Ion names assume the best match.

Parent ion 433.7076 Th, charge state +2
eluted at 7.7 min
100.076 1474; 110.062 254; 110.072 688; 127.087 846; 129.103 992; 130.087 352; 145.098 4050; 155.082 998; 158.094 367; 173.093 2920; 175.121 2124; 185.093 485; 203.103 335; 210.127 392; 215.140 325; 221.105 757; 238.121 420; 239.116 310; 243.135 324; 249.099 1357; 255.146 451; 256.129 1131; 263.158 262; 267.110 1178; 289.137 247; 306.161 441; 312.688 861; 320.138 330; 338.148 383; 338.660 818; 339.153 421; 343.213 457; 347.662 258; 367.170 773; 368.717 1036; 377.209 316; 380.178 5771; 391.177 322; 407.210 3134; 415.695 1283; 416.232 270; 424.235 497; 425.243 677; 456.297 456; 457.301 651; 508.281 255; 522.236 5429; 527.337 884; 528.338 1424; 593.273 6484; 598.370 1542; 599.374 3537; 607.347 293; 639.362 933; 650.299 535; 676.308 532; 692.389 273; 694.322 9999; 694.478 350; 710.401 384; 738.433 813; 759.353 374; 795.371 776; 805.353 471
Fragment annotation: 145.098 a2, 155.082 b2-H2O, 158.094 y1-NH3, 173.093 b2, 175.121 y1, 185.093 internal TT-H2O, 203.103 internal TT, 256.129 b3-H2O, 289.137 y2-NH3, 306.161 y2, 338.660 y6-H2O++, 339.153 y6-NH3++, 347.662 y6++, 407.210 y3, 522.236 y4, 593.273 y5, 676.308 y6-H2O, 694.322 y6, 795.371 y7
Best candidate: ATTADTMR
Est. probability: 99%
Other candidates: none close
PTMs: none; Chemical formula: C33H59N11O14S; Explained intensity: 53%; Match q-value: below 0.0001; Protein match: Peptidase, M16 family (DVU_1430, Q72C54); Protein positions: 189-196; Organism: Nitratidesulfovibrio vulgaris; Observed mass: 865.401 Da; Residues the ladder does not order: none

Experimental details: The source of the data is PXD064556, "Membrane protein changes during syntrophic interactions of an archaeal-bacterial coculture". The study covers Nitratidesulfovibrio vulgaris str. Hildenborough and Methanococcus maripaludis S2. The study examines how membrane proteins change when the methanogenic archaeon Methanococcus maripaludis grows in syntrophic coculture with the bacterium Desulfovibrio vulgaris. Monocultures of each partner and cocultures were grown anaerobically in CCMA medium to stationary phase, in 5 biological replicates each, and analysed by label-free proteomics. The sample: material: whole cells; medium: CCMA medium, anaerobic, 37 °C; time: stationary phase. The protease here was trypsin. Fragmentation by HCD; spectra measured on Orbitrap Exploris 480.